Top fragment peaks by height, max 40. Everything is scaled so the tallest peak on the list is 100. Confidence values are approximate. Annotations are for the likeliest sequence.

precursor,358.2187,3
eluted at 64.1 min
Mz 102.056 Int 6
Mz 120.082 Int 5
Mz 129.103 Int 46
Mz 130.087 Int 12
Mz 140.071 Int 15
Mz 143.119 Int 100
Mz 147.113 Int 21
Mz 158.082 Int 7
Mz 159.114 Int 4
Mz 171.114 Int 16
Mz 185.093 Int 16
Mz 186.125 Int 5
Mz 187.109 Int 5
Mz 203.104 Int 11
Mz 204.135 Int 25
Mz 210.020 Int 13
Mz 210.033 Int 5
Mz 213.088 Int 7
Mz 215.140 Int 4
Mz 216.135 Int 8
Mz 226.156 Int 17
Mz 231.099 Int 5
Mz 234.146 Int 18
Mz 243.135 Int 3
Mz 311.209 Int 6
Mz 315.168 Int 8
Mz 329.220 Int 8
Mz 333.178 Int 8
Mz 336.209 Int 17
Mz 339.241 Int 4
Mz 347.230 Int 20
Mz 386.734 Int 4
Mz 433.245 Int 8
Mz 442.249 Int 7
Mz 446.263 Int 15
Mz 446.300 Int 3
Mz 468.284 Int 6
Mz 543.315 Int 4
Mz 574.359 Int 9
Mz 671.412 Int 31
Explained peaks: y1 = 147.113, y2 = 234.146, y3 = 347.230, y4 = 446.300, b2 = 216.135, b3 = 329.220, y1-H2O = 129.103, y1-NH3 = 130.087, y4-NH3++ = 215.140, b3-H2O = 311.209
Candidate: SKLPNSVLSK [almost certain, 99%]
Chemical formula: C47H85N13O15
Precursor error: +5.1 ppm
Matched intensity: 28%
Cleavages seen: 6 of 9
Observed mass: 1071.634 Da
Residues the ladder does not order: S1-K2, P4-S6
Likely interfering peptide: GLETPKIEGK, charge 3, m/z 357.87; its peaks: b2 = 171.114, y2 = 204.135, y3 = 333.178, y4 = 446.263, y5 = 574.359, y6 = 671.412

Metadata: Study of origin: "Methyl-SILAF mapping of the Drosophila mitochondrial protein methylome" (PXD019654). The analysed material came from Drosophila melanogaster. The protease here was trypsin. Fragmentation | HCD.